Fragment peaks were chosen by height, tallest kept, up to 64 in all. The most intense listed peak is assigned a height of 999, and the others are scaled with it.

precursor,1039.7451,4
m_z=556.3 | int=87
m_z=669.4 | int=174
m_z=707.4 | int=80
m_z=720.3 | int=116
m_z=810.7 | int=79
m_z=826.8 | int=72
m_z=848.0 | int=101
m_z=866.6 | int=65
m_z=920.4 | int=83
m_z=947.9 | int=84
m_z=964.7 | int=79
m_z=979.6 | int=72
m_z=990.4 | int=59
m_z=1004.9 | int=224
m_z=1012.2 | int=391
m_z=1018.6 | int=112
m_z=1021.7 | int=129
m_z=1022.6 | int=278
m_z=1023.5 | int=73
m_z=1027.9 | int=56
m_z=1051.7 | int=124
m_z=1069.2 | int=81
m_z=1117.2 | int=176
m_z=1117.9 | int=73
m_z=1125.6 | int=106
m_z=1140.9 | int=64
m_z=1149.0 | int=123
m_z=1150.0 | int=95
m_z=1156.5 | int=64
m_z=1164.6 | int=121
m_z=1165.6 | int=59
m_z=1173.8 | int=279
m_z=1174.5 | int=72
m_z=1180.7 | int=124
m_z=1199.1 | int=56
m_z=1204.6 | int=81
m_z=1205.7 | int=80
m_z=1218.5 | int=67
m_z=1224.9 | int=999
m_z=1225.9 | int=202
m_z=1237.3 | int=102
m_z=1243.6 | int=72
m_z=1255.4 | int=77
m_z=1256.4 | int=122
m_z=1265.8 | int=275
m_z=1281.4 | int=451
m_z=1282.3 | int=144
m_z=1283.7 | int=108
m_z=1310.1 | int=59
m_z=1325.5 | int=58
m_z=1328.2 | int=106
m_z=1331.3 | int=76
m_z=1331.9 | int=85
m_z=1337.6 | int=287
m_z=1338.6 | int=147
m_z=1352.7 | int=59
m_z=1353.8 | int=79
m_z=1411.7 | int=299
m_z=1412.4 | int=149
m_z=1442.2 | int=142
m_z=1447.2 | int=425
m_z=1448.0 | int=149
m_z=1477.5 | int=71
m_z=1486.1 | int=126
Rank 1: RTAAEQVDYLEQLVDKYPIITIEDGMDENDWDGWK 90%
PTMs: none
Formula: C184H275N45O63S
Bond coverage: 8 of 34
Source protein: Enolase (eno, A6QF85)
Protein positions: 269-303
Taxon: Staphylococcus aureus
Precursor neutral mass: 4154.951 Da
Order taken from the database: R1-D15, P18-I19, T21-D24, G25-E28, N29-D32, G33-K35
Ion assignments: y7 = 920.4, y11 = 1352.7, y19 2+ = 1149.0, b15 2+ = 866.6, b17 2+ = 1012.2, b19 2+ = 1117.2, b20 2+ = 1173.8, b32 3+ = 1256.4, b18-H2O 2+ = 1051.7, y9 or b20-H2O 2+ = 1164.6

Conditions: The origin of the sample is Staphylococcus aureus subsp. aureus str. Newman. Conditions of this sample: strain: Newman; material: cells; medium: chemically defined medium without methionine; treatment: methionine addition after methionine deprivation; dose: 10 mM methionine; time: 240 min after methionine addition; method: Orbitrap Elite, label-free. Proteins were subjected to digestion with trypsin. The technique used to fragment the peptides was CID. Expect fragment mass errors of up to 0.5 m/z.